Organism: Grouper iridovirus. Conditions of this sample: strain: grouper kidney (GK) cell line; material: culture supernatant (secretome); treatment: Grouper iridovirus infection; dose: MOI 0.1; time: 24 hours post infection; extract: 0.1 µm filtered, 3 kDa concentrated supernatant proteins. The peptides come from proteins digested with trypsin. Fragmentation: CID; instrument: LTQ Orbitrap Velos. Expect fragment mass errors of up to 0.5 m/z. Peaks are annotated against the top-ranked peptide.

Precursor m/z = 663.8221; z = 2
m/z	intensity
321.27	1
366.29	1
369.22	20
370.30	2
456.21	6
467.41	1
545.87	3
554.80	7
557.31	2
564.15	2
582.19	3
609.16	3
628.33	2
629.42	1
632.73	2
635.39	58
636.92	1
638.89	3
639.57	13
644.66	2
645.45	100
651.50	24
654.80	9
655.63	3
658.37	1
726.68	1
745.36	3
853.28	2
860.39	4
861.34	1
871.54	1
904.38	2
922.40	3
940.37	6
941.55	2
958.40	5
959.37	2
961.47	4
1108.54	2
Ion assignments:
m/z 369.22: y3 +PPR
m/z 456.21: y4 +S
m/z 557.31: y5 +T
m/z 745.36: y7 +ST
m/z 860.39: y8 +D
m/z 961.47: y9 +T
m/z 1108.54: y10 +F
m/z 554.80: y10^2+
m/z 582.19: b5
m/z 958.40: b9
m/z 545.87: y10-18^2+
m/z 940.37: b9-18
m/z 654.80: parent-18^2+
m/z 370.30: y3 isotope
m/z 861.34: y8 isotope
m/z 941.55: b9-18 isotope
m/z 959.37: b9 isotope
Sequences that fit:
1. AFFTDSTTSPPR | 99%
PTMs: none
Formula: C59H87N15O20
Calculated monoisotopic mass: 1325.6252 Da
Precursor mass error: +3.4 ppm
Bonds covered: 7 of 11
Protein match: Sema domain-containing protein (GIV87, Q5GAC9)
Measured neutral mass: 1325.630 Da
Cleavage: one end was not made by the enzyme